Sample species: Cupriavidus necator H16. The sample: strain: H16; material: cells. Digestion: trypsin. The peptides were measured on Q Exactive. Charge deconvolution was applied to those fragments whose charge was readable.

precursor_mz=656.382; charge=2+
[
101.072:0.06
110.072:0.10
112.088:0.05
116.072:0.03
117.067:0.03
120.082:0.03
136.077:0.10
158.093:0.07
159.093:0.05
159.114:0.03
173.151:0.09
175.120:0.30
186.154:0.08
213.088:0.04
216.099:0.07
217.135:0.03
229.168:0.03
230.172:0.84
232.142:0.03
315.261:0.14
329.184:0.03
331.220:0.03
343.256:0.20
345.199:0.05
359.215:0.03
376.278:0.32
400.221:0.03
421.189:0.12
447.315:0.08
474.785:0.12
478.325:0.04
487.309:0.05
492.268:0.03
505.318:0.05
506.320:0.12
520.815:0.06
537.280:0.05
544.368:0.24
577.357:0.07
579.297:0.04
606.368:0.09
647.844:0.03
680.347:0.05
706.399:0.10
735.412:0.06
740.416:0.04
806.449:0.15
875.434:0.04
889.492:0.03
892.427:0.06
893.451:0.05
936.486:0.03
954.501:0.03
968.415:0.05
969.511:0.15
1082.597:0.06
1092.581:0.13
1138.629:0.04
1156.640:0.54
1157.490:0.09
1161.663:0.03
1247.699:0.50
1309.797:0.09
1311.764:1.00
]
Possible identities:
1) (+229.16)-LYAETEK(+229.16)	0.99
Molecular formula: C54[13C]8H100N10[15N]2O18; Source protein: Probable extra-cytoplasmic solute receptor (H16_A2980, Q0K7G5); Location: 282-288
Peaks accounted for:
376.278	y1 +K(+229.16)
505.318	y2 +E
606.368	y3 +T
735.412	y4 +E
806.449	y5 +A
969.511	y6 +Y
343.256	b1 +(+229.16)-L
506.320	b2 +Y
577.357	b3 +A
706.399	b4 +E
936.486	b6 +TE
487.309	y2-H2O
315.261	a1
478.325	a2
1311.764	precursor
136.077	imm Y
230.172	tag ion